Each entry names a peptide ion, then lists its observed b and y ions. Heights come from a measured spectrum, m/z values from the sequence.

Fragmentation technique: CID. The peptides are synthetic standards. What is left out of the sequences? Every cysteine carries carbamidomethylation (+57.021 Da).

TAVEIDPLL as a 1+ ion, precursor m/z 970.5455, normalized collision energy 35
(342.2387, 12) <y3>
(401.2031, 7) <b4>
(457.2657, 20) <y4>
(514.2871, 13) <b5>
(570.3497, 6) <y5>
(629.3141, 94) <b6>
(699.3923, 5) <y6>
(726.3668, 12) <b7>
(839.4509, 100) <b8>

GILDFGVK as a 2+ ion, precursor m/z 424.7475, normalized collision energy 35
(147.1128, 1) <y1>
(171.1128, 23) <b2>
(284.1969, 6) <b3>
(303.2027, 2) <y3>
(339.6947, 8) <y6++>
(396.2367, 2) <y7++>
(399.2238, 2) <b4>
(450.2711, 3) <y4>
(546.2922, 1) <b5>
(565.2980, 19) <y5>
(678.3821, 100) <y6>
(702.3821, 4) <b7>

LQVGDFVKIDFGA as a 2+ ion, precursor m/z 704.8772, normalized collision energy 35
(242.1499, 31) <b2>
(294.1448, 11) <y3>
(341.2183, 14) <b3>
(398.2398, 6) <b4>
(409.1718, 6) <y4>
(444.2529, 3) <b8++>
(500.7949, 2) <b9++>
(506.2609, 2) <y9++>
(513.2667, 13) <b5>
(522.2559, 10) <y5>
(558.3084, 14) <b10++>
(584.3058, 10) <y11++>
(631.8426, 53) <b11++>
(648.3351, 26) <y12++>
(650.3508, 56) <y6>
(660.3351, 66) <b6>
(749.4192, 29) <y7>
(759.4036, 40) <b7>
(887.4985, 11) <b8>
(896.4876, 27) <y8>
(1000.5826, 22) <b9>
(1011.5146, 13) <y9>
(1068.5360, 69) <y10>
(1115.6095, 37) <b10>
(1167.6045, 100) <y11>
(1262.6780, 10) <b11>

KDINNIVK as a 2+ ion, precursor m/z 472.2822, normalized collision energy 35
(147.1128, 16) <y1>
(236.1317, 1) <b4++>
(237.1577, 2) <y4++>
(244.1292, 11) <b2>
(246.1812, 22) <y2>
(293.1532, 2) <b5++>
(349.6952, 6) <b6++>
(350.7213, 3) <y6++>
(357.2133, 23) <b3>
(359.2653, 9) <y3>
(399.2294, 7) <b7++>
(408.2347, 7) <y7++>
(473.3082, 1) <y4>
(585.2991, 16) <b5>
(587.3511, 24) <y5>
(698.3832, 30) <b6>
(700.4352, 33) <y6>
(797.4516, 59) <b7>
(815.4622, 100) <y7>

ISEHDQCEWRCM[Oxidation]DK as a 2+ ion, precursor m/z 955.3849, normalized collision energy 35
(467.2249, 9) <b4>
(582.2518, 43) <b5>
(710.3104, 13) <b6>
(722.2761, 4) <y10++>
(725.3069, 13) <y5>
(751.3010, 9) <b11++>
(790.8056, 26) <y11++>
(824.8187, 9) <b12++>
(855.3269, 17) <y12++>
(870.3411, 13) <b7>
(882.3322, 100) <b13++>
(898.8429, 9) <y13++>
(911.3862, 35) <y6>
(999.3836, 22) <b8>
(1040.4288, 4) <y7>
(1185.4629, 13) <b9>
(1200.4595, 13) <y8>
(1328.5181, 35) <y9>
(1341.5641, 13) <b10>
(1443.5449, 9) <y10>

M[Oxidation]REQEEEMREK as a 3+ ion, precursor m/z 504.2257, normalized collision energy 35
(345.6474, 19) <b5++>
(410.1687, 38) <b6++>
(411.1947, 25) <y6++>
(432.2565, 19) <y3>
(433.1864, 12) <b3>
(474.6900, 25) <b7++>
(475.7160, 6) <y7++>
(539.7453, 12) <y8++>
(561.2449, 25) <b4>
(563.2970, 19) <y4>
(618.2608, 12) <b9++>
(682.7821, 100) <b10++>
(690.2875, 69) <b5>
(692.3396, 69) <y5>
(819.3301, 12) <b6>
(821.3822, 12) <y6>
(948.3727, 6) <b7>

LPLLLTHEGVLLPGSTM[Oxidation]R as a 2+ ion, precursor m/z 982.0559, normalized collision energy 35
(324.2282, 6) <b3>
(437.3122, 9) <b4>
(550.3963, 6) <b5>
(567.2555, 6) <y5>
(651.4440, 6) <b6>
(664.3083, 94) <y6>
(707.3614, 3) <y13++>
(763.9034, 3) <y14++>
(770.9585, 9) <b15++>
(777.3923, 33) <y7>
(788.5029, 18) <b7>
(820.4454, 15) <y15++>
(821.4824, 3) <b16++>
(876.9875, 12) <y16++>
(890.4764, 33) <y8>
(917.5455, 39) <b8>
(925.5139, 21) <y17++>
(974.5670, 12) <b9>
(1046.5663, 39) <y10>
(1073.6354, 36) <b10>
(1175.6089, 27) <y11>
(1186.7194, 48) <b11>
(1299.8035, 100) <b12>
(1312.6678, 24) <y12>
(1413.7155, 21) <y13>
(1526.7996, 9) <y14>

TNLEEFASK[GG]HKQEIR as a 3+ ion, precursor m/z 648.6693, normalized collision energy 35
(216.0979, 23) <b2>
(288.2030, 25) <y2>
(329.1819, 12) <b3>
(337.2032, 3) <y5++>
(405.7327, 8) <y6++>
(417.2456, 3) <y3>
(458.2245, 5) <b4>
(526.8016, 10) <y7++>
(545.3042, 12) <y4>
(570.3176, 26) <y8++>
(587.2672, 4) <b5>
(605.8362, 27) <y9++>
(636.3044, 18) <b10++>
(673.3992, 6) <y5>
(679.3704, 69) <y10++>
(700.3519, 5) <b11++>
(734.3356, 12) <b6>
(743.8917, 69) <y11++>
(764.3812, 2) <b12++>
(805.3727, 2) <b7>
(808.4130, 96) <y12++>
(810.4581, 8) <y6>
(828.9025, 23) <b13++>
(864.9550, 100) <y13++>
(885.4445, 4) <b14++>
(921.9765, 9) <y14++>
(1052.5959, 1) <y7>

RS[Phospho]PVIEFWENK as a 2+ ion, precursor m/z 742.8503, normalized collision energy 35
(261.1557, 22) <y2>
(324.1068, 62) <b2>
(390.1983, 9) <y3>
(426.6980, 2) <y6++>
(483.2400, 3) <y7++>
(520.2279, 18) <b4>
(532.7742, 2) <y8++>
(548.2548, 3) <b8++>
(576.2776, 26) <y4>
(581.3006, 2) <y9++>
(612.7761, 5) <b9++>
(633.3120, 44) <b5>
(664.7997, 21) <y10++>
(669.7975, 4) <b10++>
(723.3461, 43) <y5>
(762.3546, 32) <b6>
(852.3887, 36) <y6>
(909.4230, 24) <b7>
(965.4727, 15) <y7>
(1064.5411, 2) <y8>
(1095.5023, 17) <b8>
(1161.5939, 100) <y9>
(1224.5449, 32) <b9>
(1328.5923, 1) <y10>
(1338.5878, 9) <b10>

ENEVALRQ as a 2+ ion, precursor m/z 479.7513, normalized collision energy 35
(147.0764, 9) <y1>
(244.0928, 5) <b2>
(303.1775, 71) <y2>
(358.2085, 2) <y6++>
(373.1354, 10) <b3>
(406.7167, 5) <b7++>
(415.2299, 4) <y7++>
(416.2616, 50) <y3>
(487.2987, 100) <y4>
(543.2409, 4) <b5>
(586.3671, 24) <y5>
(656.3250, 6) <b6>
(715.4097, 9) <y6>
(812.4261, 22) <b7>

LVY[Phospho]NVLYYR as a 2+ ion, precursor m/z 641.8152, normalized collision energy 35
(213.1598, 4) <b2>
(338.1823, 12) <y2>
(357.2027, 4) <y5++>
(414.2242, 2) <y6++>
(456.1894, 6) <b3>
(501.2456, 34) <y3>
(535.7390, 3) <y7++>
(570.2324, 12) <b4>
(585.2732, 14) <y8++>
(614.3297, 100) <y4>
(669.3008, 8) <b5>
(713.3981, 6) <y5>
(782.3848, 9) <b6>
(827.4410, 8) <y6>
(945.4481, 4) <b7>
(1070.4707, 37) <y7>
(1108.5115, 4) <b8>
(1169.5391, 1) <y8>